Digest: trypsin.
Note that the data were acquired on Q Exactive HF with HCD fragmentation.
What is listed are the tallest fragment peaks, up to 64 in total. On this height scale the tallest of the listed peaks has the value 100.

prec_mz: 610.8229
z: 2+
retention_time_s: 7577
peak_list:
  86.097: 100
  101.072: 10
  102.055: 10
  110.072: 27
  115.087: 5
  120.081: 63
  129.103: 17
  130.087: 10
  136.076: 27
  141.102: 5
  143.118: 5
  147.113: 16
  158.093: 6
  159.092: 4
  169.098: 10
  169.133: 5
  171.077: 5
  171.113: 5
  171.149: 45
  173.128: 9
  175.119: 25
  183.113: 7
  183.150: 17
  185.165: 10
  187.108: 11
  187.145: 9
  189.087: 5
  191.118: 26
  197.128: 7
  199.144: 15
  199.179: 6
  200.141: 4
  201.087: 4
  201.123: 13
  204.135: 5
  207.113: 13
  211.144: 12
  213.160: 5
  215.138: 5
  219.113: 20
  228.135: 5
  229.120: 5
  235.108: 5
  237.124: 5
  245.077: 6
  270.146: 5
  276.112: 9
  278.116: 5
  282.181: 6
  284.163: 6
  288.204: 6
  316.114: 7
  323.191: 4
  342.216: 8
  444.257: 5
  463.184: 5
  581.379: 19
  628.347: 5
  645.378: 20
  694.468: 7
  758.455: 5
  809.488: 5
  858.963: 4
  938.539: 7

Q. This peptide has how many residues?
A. Its length is 10 residues.

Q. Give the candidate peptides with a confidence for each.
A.
1. FAEDLPLM(ox)LR [near certain]

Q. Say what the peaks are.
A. 86.10: imm. L/I, 120.08: imm. F, 191.12: a2, 175.12: y1, 645.38: y5, 219.11: b2, 581.38: y5-64, 102.06: imm. E, 316.11: int(AED), 158.09: y1-17, 288.20: y2, 809.49: y7-64, 758.46: y6, 628.35: y5-17, 463.18: b4, 323.19: y5^2+

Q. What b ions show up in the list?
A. b2 and b4.

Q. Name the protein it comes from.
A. Amidase domain-containing protein (CELE_Y53F4B.18, Q9NAB7, Caenorhabditis elegans), residues 278 to 287.

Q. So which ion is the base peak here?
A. The peak at m/z 86.097 is the ion imm. L/I, which here means the immonium ion of leucine or isoleucine.

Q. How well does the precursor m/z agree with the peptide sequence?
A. The error is +3.4 ppm relative to the theoretical m/z of 610.8208.